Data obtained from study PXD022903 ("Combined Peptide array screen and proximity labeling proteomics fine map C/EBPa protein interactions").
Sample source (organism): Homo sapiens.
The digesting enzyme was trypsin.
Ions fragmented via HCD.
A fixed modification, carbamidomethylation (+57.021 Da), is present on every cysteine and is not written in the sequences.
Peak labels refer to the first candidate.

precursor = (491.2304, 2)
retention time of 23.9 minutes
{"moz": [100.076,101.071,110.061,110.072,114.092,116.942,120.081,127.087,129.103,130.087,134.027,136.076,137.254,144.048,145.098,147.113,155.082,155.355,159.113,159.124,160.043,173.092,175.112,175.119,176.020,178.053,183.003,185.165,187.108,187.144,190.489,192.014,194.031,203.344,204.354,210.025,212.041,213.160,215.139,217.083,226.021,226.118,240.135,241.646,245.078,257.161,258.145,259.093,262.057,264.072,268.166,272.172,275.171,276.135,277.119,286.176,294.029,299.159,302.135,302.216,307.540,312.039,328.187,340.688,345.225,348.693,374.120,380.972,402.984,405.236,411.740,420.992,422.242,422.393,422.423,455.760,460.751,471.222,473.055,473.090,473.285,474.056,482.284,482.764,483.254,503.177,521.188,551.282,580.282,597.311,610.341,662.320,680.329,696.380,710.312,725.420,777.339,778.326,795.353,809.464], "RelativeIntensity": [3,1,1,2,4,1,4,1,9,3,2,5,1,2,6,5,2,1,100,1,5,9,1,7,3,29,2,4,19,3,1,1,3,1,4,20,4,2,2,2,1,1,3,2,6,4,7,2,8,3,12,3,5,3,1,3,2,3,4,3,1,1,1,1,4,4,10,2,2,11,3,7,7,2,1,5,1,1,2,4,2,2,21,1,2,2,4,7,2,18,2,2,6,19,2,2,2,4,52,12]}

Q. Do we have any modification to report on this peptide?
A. None.

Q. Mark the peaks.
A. Q immonium = 101.071, F immonium = 120.081, y1-H2O = 129.103, y1-NH3 = 130.087, y1 = 147.113, a2 = 159.113, b2 = 187.108, y2-H2O = 257.161, y2-NH3 = 258.145, y2 = 275.171, b3 = 302.135, internal DEE = 374.120, y3 = 422.242, internal DEEF = 521.188, y4 = 551.282, y5-H2O = 662.320, y5 = 680.329, y6-H2O = 777.339, y6-NH3 = 778.326, y6 = 795.353

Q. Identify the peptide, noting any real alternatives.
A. SVDEEFQK
Estimated probability: 99%

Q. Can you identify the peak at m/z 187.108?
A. m/z 187.108 is identified as b2, representing the first 2 residues (SV), charge 1+.